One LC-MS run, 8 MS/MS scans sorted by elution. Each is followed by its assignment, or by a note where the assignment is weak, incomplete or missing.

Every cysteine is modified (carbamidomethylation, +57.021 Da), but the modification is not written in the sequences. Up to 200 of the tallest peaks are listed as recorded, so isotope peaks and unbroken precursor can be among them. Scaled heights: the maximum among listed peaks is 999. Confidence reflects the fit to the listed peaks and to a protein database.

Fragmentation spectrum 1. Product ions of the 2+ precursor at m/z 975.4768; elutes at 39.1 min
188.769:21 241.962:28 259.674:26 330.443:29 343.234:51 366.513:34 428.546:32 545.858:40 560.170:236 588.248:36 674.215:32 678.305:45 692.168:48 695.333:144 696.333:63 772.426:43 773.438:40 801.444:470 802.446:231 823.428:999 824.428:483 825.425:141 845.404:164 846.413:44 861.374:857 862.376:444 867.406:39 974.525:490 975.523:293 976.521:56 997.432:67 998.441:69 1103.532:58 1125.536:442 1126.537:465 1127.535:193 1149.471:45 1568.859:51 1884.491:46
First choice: unassigned

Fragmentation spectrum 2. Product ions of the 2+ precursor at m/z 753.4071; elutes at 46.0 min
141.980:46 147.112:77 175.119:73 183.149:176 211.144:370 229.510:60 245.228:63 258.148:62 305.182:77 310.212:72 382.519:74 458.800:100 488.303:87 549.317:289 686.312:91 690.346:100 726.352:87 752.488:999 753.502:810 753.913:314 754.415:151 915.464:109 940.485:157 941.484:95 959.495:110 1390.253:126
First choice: unidentified

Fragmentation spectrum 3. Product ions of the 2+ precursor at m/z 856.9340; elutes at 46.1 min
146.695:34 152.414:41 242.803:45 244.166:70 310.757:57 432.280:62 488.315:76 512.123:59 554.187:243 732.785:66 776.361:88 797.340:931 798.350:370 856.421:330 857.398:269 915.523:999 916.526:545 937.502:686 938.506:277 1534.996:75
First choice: unassigned

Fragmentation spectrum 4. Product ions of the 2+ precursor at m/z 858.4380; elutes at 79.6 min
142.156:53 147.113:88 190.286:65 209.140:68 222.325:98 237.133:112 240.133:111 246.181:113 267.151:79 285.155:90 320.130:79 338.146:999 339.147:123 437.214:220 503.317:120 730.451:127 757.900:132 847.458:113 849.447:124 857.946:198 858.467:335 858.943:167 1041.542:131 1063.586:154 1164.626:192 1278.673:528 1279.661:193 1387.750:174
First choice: unassigned

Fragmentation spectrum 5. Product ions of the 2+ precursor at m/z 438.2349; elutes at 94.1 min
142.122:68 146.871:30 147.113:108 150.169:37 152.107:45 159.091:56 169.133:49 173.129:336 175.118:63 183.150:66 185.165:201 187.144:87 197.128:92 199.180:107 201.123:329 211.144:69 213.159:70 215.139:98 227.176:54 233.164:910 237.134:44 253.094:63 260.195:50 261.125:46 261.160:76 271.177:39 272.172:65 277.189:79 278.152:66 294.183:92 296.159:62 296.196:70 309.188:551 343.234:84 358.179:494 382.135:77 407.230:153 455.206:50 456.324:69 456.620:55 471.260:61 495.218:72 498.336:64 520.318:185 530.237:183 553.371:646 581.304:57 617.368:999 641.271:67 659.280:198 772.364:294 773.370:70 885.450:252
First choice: not identified

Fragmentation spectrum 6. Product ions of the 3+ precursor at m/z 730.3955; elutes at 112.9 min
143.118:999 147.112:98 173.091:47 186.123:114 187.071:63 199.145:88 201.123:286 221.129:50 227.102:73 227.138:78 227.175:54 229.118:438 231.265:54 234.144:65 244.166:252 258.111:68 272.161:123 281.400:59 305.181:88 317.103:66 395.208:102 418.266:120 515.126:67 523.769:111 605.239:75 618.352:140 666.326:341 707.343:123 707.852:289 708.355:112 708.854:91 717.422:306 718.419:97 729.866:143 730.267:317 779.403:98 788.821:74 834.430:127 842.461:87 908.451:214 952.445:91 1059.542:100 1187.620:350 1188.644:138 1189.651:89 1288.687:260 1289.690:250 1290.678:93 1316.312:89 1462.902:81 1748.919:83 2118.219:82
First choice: unassigned

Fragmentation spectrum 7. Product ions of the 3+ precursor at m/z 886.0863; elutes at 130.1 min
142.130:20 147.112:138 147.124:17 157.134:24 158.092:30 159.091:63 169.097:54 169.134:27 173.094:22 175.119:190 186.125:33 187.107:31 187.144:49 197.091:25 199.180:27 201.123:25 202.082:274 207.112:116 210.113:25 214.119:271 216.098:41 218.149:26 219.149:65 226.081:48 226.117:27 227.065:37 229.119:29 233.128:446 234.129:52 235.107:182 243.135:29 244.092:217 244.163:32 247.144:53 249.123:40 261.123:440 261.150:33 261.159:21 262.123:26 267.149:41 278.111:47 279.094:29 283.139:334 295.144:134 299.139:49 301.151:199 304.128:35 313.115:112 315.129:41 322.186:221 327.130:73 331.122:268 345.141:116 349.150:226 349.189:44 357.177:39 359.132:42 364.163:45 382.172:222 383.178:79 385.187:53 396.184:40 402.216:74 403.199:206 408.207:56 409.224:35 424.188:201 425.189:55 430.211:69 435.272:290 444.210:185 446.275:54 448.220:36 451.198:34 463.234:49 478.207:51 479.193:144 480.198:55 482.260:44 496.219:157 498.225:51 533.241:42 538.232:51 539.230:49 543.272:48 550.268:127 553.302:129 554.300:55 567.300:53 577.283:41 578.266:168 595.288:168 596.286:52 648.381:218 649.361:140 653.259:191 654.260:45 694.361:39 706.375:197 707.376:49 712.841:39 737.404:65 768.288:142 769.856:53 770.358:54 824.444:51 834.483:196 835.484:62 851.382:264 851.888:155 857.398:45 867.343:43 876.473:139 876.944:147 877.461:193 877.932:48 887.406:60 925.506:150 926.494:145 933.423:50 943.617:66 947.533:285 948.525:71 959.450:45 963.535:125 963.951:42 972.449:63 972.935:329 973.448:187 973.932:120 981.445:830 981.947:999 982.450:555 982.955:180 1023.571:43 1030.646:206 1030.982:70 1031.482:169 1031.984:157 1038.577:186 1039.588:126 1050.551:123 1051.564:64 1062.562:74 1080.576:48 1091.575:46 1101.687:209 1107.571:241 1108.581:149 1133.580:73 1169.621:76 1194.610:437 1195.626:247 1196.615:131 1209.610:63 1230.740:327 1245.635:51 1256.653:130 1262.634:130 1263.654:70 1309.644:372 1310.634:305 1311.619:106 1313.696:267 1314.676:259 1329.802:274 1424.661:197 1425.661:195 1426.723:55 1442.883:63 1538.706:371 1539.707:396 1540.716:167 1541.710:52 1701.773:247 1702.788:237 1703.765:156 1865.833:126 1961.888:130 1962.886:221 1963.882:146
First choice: no reliable match
A peptide near this m/z would explain some peaks: NSEIVEASSTGLLLLVK (2+, m/z 887.00): y1 = 147.11; b2 = 202.08; b3 = 331.12; b4 = 444.21; y9 = 943.62; y10 = 1030.65; y11 = 1101.69; y13 = 1329.80; y14 = 1442.88

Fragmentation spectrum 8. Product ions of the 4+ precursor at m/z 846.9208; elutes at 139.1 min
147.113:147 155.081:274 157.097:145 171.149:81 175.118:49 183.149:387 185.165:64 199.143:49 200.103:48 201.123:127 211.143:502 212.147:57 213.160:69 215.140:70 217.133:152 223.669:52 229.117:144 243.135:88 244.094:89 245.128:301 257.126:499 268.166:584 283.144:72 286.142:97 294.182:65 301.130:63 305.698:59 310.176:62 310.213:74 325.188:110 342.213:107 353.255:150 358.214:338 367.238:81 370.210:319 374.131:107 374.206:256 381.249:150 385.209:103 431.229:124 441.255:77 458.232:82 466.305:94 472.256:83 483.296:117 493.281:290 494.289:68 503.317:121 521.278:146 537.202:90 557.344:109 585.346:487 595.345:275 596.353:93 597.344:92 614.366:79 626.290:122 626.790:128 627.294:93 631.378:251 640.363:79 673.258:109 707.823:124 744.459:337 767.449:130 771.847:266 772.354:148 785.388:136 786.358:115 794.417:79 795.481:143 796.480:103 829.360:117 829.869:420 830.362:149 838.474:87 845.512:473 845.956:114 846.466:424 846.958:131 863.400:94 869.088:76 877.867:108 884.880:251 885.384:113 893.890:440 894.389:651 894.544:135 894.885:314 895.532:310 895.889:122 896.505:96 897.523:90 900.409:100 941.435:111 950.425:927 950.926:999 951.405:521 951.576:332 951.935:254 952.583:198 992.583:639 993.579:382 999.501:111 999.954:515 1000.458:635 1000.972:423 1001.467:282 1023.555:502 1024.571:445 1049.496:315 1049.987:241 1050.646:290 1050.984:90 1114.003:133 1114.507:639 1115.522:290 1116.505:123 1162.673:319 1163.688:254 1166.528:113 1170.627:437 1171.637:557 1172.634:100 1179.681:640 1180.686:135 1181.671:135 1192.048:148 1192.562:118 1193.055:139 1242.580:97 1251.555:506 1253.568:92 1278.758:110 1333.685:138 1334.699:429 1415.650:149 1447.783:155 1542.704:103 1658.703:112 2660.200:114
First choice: no peptide assigned

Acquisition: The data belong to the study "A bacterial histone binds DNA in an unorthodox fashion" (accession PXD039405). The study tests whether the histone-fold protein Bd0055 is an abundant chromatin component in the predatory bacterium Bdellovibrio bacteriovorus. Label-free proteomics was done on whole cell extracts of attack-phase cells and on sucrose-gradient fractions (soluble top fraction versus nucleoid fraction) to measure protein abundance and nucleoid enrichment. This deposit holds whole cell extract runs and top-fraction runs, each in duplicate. Sample conditions: organism: Bdellovibrio bacteriovorus; material: cells; extract: whole cell extract; method: Q Exactive, HCD, 120 min gradient. Protease: trypsin. Fragmentation type: HCD.